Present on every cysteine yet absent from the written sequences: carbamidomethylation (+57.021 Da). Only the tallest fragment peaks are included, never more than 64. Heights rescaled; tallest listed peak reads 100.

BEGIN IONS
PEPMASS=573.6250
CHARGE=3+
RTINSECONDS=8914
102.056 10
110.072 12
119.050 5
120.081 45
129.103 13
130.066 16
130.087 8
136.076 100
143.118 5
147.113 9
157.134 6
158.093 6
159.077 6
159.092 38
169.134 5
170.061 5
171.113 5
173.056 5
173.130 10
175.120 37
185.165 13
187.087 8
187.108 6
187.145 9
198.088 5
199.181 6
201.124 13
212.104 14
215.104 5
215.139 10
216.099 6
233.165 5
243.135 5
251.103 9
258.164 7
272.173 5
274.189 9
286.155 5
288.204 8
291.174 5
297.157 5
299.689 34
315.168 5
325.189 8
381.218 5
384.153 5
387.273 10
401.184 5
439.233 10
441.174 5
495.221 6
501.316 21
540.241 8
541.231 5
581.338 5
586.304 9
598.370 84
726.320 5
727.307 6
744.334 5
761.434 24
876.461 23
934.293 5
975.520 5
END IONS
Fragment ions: 175.12: y1 | 274.19: y2 | 387.27: y3 | 501.32: y4 | 598.37: y5 | 299.69: y5 2+ | 761.43: y6 | 381.22: y6 2+ | 876.46: y7 | 173.06: b2 | 744.33: b7 | 158.09: y1-NH3 | 581.34: y5-NH3 | 291.17: y5-NH3 2+ | 441.17: b5-H2O | 540.24: b6-H2O | 541.23: b6-NH3 | 726.32: b7-H2O | 727.31: b7-NH3 | 216.10: a3 | 173.13: int. TV-CO | 187.11: int. VD-CO | 201.12: int. TV | 212.10: int. PN | 215.10: int. VD | 258.16: int. VW-CO | 286.16: int. VW | 297.16: int. NTV-H2O | 315.17: int. NTV | 325.19: int. PNI | 401.18: int. WVD | 136.08: immonium Y | 159.09: immonium W
Potential peptides:
- GN[Deamidated]ANTVWVDYPNIVR - probable, 90%
- GNAN[Deamidated]TVWVDYPNIVR - unlikely, 5%
Localization is not certain.
Mods: deamidation on N2
Error: +6.3 ppm
Bonds covered: 9 of 14
Source protein: Pyruvate kinase PKLR (PKLR, P30613)
Protein's organism: Homo sapiens
Observed mass: 1717.853 Da
Residues the ladder does not order: G1-N2, A3-W7

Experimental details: Sample origin: Homo sapiens. Conditions of this sample: method: Q Exactive, LC-MS/MS. Cleaved with trypsin. Precursors were fragmented using HCD.